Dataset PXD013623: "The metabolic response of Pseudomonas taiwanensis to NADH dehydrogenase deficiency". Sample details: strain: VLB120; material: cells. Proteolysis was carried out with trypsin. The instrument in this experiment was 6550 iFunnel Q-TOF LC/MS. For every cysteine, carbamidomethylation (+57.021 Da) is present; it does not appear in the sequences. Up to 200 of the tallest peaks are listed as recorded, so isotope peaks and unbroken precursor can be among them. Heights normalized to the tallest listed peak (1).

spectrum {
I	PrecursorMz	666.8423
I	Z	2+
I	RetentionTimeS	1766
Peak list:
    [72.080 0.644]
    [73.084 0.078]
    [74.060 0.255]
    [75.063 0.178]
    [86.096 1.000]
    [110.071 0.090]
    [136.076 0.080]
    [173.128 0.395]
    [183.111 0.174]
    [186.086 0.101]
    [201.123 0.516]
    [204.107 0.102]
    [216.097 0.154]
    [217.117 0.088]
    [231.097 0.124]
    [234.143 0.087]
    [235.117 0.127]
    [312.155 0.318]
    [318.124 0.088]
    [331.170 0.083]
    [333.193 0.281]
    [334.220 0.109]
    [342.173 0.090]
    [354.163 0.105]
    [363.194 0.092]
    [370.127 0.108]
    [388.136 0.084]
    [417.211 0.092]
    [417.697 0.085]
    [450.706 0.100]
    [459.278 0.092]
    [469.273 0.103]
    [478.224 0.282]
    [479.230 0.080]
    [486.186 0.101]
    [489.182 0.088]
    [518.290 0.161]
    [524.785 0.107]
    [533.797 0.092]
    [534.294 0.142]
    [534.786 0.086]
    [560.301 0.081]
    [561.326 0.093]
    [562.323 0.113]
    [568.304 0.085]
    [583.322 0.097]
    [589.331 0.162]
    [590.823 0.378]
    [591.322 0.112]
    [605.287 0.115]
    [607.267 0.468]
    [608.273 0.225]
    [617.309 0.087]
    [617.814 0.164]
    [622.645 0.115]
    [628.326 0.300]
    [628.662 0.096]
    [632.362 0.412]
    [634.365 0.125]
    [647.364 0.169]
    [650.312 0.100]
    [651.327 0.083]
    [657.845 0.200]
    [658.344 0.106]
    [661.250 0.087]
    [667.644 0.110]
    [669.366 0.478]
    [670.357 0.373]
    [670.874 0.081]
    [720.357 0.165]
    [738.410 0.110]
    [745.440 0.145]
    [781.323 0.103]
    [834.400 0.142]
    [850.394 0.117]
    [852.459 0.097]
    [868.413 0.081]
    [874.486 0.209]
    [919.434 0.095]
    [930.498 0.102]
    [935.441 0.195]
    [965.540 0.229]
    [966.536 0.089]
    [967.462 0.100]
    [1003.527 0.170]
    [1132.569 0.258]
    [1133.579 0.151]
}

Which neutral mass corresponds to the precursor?
In daltons, 1331.670, from (m/z − 1.00728) × 2.

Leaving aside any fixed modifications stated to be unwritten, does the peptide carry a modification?
No, there is none to report.

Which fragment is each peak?
y2 = 234.143; y5 = 561.326; y6 = 632.362; y7 = 745.440; y8 = 874.486; y9 = 1003.527; y10 = 1132.569; y11^2 = 617.309; b2 = 201.123; y2-17 = 217.117; b2-18 = 183.111; b3-18 = 312.155; a2 = 173.128; precursor-18^2 = 657.845; int(EEE) = 388.136; int(TEEE) = 489.182; Imm-V = 72.080; Imm-T = 74.060; Imm-L/I = 86.096; Imm-V iso1 = 73.084; precursor-18^2 iso1 = 658.344; y10 iso1 = 1133.579

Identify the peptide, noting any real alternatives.
VTEEEIAEVVSK - 99%

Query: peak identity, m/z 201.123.
The peak at m/z 201.123 comes from b2, that is, the first 2 residues (VT), charge 1+.

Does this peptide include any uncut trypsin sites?
Zero.

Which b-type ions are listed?
b2.

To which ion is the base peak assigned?
The ion Imm-L/I gives the peak at m/z 86.096; it corresponds to the immonium ion of leucine or isoleucine.